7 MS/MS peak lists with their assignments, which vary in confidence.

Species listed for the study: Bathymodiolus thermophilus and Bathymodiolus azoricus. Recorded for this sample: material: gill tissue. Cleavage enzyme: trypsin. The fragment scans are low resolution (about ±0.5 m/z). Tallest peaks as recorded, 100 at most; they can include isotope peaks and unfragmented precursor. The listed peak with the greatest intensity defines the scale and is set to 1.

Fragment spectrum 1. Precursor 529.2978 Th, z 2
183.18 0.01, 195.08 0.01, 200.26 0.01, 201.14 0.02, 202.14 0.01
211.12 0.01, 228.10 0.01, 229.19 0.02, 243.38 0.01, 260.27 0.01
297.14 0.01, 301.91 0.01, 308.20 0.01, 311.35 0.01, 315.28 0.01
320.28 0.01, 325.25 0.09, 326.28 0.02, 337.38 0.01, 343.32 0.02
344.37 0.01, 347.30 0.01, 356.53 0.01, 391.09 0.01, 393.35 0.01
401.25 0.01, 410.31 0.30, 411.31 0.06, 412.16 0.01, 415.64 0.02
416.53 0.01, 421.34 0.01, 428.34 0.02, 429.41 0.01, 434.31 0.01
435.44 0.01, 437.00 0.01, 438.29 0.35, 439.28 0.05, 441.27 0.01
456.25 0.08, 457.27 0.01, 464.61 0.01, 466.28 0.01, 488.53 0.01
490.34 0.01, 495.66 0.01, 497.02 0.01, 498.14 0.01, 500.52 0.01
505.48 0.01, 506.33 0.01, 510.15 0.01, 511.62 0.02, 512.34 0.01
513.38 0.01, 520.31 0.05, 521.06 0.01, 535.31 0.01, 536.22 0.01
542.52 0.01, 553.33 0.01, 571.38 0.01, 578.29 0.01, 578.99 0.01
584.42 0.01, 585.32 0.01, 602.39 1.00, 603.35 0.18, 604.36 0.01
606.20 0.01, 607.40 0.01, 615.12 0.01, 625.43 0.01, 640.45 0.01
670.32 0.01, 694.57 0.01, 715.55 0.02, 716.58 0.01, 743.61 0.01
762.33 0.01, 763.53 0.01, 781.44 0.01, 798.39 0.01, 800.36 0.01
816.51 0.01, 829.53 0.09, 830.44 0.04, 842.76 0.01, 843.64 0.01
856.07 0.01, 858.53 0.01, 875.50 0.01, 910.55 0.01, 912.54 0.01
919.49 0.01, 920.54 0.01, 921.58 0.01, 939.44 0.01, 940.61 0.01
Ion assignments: 325.25 b3-H2O, 343.32 b3, 438.29 b4-H2O, 456.25 b4, 457.27 b4 13C, 520.31 parent-H2O++, 602.39 y6, 603.35 y6 13C, 829.53 y8, 830.44 y8 13C
Top hit: EVNIPASSLK [90%]
Molecular formula: C46H80N12O16; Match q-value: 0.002

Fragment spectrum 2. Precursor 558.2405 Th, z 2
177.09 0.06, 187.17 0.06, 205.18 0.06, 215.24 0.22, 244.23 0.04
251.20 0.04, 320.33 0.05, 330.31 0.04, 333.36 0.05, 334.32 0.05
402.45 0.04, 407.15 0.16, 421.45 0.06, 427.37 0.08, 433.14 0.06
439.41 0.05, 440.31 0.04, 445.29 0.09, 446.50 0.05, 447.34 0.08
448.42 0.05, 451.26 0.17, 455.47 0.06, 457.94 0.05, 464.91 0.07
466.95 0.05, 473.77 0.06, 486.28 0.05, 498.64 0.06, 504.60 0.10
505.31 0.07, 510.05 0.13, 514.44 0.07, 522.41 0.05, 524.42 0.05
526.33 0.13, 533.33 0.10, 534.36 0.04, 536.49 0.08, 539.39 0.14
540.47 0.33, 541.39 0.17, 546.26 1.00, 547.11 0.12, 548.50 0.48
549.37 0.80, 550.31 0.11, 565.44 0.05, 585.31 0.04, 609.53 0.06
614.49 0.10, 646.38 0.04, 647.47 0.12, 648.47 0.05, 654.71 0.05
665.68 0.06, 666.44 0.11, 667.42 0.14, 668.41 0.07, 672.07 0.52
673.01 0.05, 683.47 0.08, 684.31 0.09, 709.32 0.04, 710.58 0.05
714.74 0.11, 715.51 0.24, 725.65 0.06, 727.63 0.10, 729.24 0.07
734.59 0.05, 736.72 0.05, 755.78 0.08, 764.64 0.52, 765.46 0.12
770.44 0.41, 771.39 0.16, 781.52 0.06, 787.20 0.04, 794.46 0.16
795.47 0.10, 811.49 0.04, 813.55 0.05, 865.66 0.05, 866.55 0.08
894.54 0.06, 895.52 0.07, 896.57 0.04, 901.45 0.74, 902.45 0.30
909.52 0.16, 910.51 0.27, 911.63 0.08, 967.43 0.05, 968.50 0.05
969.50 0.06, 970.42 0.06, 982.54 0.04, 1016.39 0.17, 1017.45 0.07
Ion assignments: 187.17 a2, 215.24 b2, 407.15 y3, 433.14 b4, 451.26 y7++, 549.37 parent-H2O++, 683.47 y5, 709.32 b6, 770.44 y6, 771.39 y6 13C, 901.45 y7, 902.45 y7 13C, 969.50 b8, 1016.39 y8, 1017.45 y8 13C
Top hit: VDMSEFMEK [80%]

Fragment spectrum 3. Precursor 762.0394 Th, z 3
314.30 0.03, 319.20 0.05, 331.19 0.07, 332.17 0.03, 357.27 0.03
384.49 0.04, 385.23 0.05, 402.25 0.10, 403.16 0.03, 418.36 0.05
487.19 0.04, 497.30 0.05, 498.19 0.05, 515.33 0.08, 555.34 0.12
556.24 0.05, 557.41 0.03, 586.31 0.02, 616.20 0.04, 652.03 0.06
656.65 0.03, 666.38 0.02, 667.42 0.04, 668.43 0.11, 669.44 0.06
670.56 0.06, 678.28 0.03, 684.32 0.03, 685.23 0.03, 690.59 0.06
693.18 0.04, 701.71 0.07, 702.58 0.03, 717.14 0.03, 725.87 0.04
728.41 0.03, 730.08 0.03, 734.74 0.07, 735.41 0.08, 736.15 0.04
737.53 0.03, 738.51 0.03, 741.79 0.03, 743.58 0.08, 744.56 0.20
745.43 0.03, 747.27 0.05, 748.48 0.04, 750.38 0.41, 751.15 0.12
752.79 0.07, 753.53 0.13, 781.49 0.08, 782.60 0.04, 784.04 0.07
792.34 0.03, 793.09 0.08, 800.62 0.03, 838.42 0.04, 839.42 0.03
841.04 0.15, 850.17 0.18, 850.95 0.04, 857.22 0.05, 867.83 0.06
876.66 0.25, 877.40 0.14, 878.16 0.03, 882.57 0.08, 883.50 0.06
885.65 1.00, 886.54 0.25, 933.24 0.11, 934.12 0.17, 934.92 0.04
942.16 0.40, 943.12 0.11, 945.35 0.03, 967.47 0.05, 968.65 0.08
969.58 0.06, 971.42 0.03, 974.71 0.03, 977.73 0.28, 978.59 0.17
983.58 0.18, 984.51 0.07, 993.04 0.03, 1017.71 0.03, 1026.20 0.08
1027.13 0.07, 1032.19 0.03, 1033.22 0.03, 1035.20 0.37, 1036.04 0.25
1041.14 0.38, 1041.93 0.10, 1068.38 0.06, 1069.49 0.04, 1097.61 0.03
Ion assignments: no assignments
Top hit: no reliable match

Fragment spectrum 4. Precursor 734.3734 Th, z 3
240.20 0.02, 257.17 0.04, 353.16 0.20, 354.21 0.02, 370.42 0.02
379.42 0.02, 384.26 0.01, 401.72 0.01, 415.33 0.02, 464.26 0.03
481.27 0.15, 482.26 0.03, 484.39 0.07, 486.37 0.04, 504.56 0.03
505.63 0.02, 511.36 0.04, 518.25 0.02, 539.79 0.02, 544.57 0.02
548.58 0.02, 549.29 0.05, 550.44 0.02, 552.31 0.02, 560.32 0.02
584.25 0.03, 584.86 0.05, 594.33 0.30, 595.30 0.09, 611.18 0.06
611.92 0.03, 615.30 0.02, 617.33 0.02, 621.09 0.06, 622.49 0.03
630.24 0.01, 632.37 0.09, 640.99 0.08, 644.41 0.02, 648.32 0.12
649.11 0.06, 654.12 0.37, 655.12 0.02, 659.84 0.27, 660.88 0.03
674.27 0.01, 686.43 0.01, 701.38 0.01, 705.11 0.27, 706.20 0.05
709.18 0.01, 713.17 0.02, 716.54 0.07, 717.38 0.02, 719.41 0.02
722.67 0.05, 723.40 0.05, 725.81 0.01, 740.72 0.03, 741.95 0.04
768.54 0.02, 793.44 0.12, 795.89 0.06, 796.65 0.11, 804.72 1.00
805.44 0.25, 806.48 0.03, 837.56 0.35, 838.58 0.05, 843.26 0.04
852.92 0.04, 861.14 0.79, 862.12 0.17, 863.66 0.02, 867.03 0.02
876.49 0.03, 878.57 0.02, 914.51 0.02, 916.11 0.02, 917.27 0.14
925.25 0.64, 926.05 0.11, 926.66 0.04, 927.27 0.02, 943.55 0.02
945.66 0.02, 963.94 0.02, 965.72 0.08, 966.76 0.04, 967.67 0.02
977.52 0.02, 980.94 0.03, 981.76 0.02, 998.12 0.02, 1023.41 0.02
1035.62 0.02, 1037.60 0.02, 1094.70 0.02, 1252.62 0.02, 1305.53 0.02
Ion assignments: no assignments
Top hit: unassigned

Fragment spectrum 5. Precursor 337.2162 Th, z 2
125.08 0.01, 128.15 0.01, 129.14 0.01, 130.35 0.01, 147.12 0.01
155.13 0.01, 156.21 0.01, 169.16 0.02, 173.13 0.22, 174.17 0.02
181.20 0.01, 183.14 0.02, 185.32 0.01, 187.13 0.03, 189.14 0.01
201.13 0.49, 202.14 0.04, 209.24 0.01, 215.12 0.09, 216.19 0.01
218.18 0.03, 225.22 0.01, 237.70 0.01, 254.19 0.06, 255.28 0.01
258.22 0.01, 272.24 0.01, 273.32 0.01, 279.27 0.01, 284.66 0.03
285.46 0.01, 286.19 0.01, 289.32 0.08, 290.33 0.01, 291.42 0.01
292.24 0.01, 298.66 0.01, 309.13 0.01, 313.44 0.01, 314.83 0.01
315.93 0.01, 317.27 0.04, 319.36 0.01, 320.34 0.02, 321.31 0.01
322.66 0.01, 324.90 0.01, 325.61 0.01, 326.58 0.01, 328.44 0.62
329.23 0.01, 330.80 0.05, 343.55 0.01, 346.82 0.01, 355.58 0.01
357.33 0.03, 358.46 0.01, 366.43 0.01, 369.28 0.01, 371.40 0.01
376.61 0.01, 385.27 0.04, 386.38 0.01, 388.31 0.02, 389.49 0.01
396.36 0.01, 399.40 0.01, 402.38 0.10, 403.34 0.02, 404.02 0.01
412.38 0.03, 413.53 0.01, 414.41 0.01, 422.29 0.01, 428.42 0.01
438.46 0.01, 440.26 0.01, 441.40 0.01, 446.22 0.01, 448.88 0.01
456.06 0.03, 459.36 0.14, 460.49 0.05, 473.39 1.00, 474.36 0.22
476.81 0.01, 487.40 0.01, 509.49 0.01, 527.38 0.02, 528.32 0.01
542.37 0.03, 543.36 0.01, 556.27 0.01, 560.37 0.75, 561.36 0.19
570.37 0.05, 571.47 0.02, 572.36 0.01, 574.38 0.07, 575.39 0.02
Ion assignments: 173.13 a2, 201.13 b2, 218.18 y2, 254.19 b3-H2O, 289.32 y3, 328.44 parent-H2O++, 402.38 y4, 403.34 y4 13C, 473.39 y5, 474.36 y5 13C, 527.38 b6, 528.32 b6 13C, 542.37 y6-H2O, 543.36 y6-H2O 13C, 560.37 y6, 561.36 y6 13C
Top hit: ISAIAAK [95%]
Molecular formula: C30H56N8O9; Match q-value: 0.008

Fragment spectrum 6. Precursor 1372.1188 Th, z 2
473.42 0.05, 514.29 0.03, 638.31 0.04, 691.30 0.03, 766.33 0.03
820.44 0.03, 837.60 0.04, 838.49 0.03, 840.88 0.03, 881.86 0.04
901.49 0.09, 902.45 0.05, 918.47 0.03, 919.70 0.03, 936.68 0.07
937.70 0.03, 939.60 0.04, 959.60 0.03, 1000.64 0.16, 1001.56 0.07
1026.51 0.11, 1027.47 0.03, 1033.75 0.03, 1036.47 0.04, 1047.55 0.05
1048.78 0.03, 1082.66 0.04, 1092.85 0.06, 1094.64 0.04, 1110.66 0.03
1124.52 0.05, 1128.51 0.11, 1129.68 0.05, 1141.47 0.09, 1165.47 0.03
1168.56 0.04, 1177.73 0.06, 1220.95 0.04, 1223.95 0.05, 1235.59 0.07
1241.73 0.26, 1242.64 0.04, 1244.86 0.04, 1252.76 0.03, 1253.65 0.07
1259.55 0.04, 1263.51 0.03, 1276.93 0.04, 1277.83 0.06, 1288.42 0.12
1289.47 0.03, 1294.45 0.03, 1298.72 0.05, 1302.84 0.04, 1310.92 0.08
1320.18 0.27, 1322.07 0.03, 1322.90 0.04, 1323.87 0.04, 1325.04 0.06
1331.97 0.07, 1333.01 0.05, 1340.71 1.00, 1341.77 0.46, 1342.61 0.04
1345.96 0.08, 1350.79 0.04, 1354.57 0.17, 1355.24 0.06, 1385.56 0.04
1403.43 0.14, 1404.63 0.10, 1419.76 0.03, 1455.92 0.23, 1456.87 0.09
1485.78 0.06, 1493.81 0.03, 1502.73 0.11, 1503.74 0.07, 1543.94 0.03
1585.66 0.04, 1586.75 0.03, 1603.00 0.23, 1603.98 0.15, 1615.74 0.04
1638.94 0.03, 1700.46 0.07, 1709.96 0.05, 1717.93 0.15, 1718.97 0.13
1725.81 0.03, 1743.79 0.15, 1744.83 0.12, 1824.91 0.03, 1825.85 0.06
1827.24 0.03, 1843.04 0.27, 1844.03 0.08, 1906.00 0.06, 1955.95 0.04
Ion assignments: 473.42 b5, 638.31 y6, 691.30 y7-H2O, 820.44 y8-H2O, 901.49 b9, 902.45 b9 13C, 939.60 y9, 1000.64 b10, 1001.56 b10 13C, 1026.51 y10, 1027.47 y10 13C, 1110.66 b11-H2O, 1124.52 y11-NH3, 1128.51 b11, 1129.68 b11 13C, 1141.47 y11, 1241.73 b12, 1242.64 b12 13C, 1288.42 y12, 1289.47 y12 13C, 1322.90 b13-H2O, 1340.71 b13, 1341.77 b13 13C, 1385.56 y13-H2O, 1403.43 y13, 1455.92 b14, 1456.87 b14 13C, 1502.73 y14, 1503.74 y14 13C, 1603.00 b15, 1603.98 b15 13C, 1615.74 y15, 1717.93 b16, 1718.97 b16 13C, 1725.81 y16-H2O, 1743.79 y16, 1744.83 y16 13C, 1824.91 y17-H2O, 1825.85 y17-NH3, 1843.04 y17, 1844.03 y17 13C, 1906.00 b18, 1955.95 y18
Top hit: TGDKAPM[Oxidation]AIVQLVDFDSTEANDSTDS [99%]
Molecular formula: C113H179N29O48S; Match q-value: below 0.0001

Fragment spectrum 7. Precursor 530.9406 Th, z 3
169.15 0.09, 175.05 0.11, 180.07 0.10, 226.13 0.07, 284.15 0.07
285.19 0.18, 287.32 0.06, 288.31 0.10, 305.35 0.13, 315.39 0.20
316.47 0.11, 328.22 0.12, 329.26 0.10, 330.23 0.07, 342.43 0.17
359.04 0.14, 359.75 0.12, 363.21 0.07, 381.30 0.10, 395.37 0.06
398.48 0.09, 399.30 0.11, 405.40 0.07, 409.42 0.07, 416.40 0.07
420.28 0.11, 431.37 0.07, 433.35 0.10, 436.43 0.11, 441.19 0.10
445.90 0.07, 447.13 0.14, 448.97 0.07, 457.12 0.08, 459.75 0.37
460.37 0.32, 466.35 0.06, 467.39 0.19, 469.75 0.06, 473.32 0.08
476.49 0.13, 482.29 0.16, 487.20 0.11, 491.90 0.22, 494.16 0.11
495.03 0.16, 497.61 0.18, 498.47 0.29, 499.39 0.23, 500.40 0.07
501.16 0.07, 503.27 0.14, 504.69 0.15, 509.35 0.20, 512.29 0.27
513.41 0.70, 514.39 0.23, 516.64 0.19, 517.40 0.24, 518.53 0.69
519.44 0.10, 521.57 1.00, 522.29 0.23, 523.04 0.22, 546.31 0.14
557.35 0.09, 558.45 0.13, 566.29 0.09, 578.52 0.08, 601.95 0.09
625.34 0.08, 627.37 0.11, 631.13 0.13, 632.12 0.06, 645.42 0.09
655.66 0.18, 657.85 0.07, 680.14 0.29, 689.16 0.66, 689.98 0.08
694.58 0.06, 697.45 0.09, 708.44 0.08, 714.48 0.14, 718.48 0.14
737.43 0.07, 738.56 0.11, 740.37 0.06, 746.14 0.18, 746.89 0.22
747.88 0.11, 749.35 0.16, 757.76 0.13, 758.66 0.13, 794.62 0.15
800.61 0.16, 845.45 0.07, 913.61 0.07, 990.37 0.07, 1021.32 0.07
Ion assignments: 284.15 b3-H2O, 416.40 y7++, 459.75 y12+++, 503.27 b5, 601.95 y10++, 631.13 b6 or y5, 689.16 y12++, 718.48 y6
Top hit: VDSSNKELSDNVRK [90%]
Molecular formula: C64H111N21O26; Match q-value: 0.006